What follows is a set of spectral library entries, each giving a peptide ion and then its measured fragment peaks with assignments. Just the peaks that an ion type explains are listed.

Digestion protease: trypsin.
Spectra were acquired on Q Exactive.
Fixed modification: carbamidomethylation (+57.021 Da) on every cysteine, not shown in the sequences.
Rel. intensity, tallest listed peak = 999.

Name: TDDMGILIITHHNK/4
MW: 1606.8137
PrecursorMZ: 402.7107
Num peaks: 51
129.1024 87 y_1-H2O
130.0865 60 y_1-NH3
143.1185 91 internal-GI-CO
147.1129 26 y_1
171.1130 22 internal-GI
187.1445 54 internal-IT-CO
189.0693 31 internal-MG
189.0875 23 a_2
199.1809 672 internal-IL-CO
215.1399 57 internal-IT
217.0826 92 b_2
219.0801 90 internal-DM-CO
227.1755 163 internal-IL
239.1145 72 internal-TH
244.1293 27 y_2-NH3
247.0751 77 internal-DM
247.1305 20 internal-HH-CO
252.1094 113 internal-HN
261.1559 140 y_2
268.1412 74 y_4(2+)
275.1248 117 internal-HH
284.1984 30 internal-GIL
304.0967 106 internal-DMG
314.0992 54 b_3-H2O
332.1085 316 b_3
334.1879 27 internal-ITH-H2O
352.1990 77 internal-ITH
358.1612 51 internal-THH-H2O
362.1028 16 internal-DDM
376.1737 130 internal-THH
380.2042 33 y_3-H2O
381.1888 97 y_3-NH3
398.2147 553 y_3
419.1235 30 internal-DDMG
463.1528 29 b_4
489.2587 62 internal-ITHH
490.2180 41 internal-THHN
502.1606 196 b_5-H2O
517.2623 40 y_4-H2O
520.1709 276 b_5
535.2736 229 y_4
615.2416 20 b_6-H2O
618.3103 57 y_5-H2O
619.2988 71 y_5-NH3
633.2542 22 b_6
636.3215 878 y_5
731.3972 54 y_6-H2O
749.4049 999 y_6
844.4789 32 y_7-H2O
862.4928 313 y_7
975.5756 115 y_8
Reliability: firm

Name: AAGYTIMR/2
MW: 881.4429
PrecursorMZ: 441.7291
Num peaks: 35
74.0609 71 imm. T
86.0972 433 imm. L/I
101.0712 130 internal-AG-CO
104.0532 27 imm. M
112.0874 20 imm. R-NH3
115.0867 635 a_2
129.0658 25 internal-AG
136.0758 452 imm. Y
143.0817 393 b_2
158.0924 44 y_1-NH3
175.1190 215 y_1
187.1441 41 internal-TI-CO
193.0972 165 internal-GY-CO
197.1288 29 internal-TI-H2O
200.1031 105 b_3
215.1393 37 internal-TI
221.0922 34 internal-GY
237.1232 11 internal-YT-CO
247.1085 42 internal-YT-H2O
265.1182 26 internal-YT
289.1329 121 y_2-NH3
304.1289 44 internal-GYT-H2O
306.1598 116 y_2
322.1400 95 internal-GYT
333.1757 14 y_5-H2O(2+)
393.1779 12 internal-AGYT
402.2181 16 y_3-NH3
419.2429 174 y_3
503.2637 19 y_4-NH3
520.2911 662 y_4
683.3547 196 y_5
722.3647 128 y_6-H2O
723.3557 20 y_6-NH3
740.3763 999 y_6
811.4126 142 y_7
Reliability: firm

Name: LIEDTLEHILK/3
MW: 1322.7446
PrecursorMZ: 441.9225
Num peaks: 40
102.0552 147 imm. E
110.0718 183 imm. H
129.1025 225 y_1-H2O
130.0865 227 y_1-NH3
147.1130 297 y_1
187.1444 130 y_3(2+)
189.0875 27 internal-DT-CO
199.0718 105 internal-DT-H2O
199.1808 999 a_2
215.1393 197 internal-TL
217.0820 111 internal-DT
223.1551 126 internal-HI-CO
227.0664 168 internal-ED-H2O
227.1757 109 b_2
243.1340 79 internal-IE
245.0768 113 internal-ED
249.0986 86 internal-EH-H2O
251.1503 141 internal-HI
260.1970 158 y_2
267.1087 100 internal-EH
311.1909 16 y_5-H2O(2+)
328.1139 114 internal-EDT-H2O
346.1252 78 internal-EDT
358.1606 19 internal-IED
362.1832 85 internal-LEH-H2O
373.2809 118 y_3
376.7372 27 y_6(2+)
380.1925 364 internal-LEH
418.2531 20 y_7-H2O(2+)
459.2064 17 internal-IEDT
481.2416 161 internal-TLEH
493.2764 172 internal-LEHI
510.3401 331 y_4
621.3748 90 y_5-H2O
639.3822 546 y_5
752.4672 211 y_6
853.5159 286 y_7
968.5372 209 y_8
1079.5747 182 y_9-H2O
1097.5802 87 y_9
Reliability: firm

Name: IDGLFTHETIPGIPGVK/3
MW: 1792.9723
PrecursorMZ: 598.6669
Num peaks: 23
129.1026 332 y_1-H2O
130.0866 202 y_1-NH3
147.1129 283 y_1
201.1231 138 a_2
229.1183 116 b_2
246.1823 37 y_2
254.1499 170 internal-PGV
258.1453 87 a_3
268.1656 35 internal-IPG
286.1395 121 b_3
303.2030 51 y_3
334.2106 118 y_7(2+)
368.1564 42 internal-THE
400.2553 999 y_4
570.3627 64 y_6
667.4149 581 y_7
774.4364 45 y_15-H2O(2+)
881.5461 77 y_9
992.5786 50 y_10-H2O
996.4794 279 b_9-H2O
1010.5811 79 y_10
1014.4854 106 b_9
1147.6475 82 y_11
Reliability: firm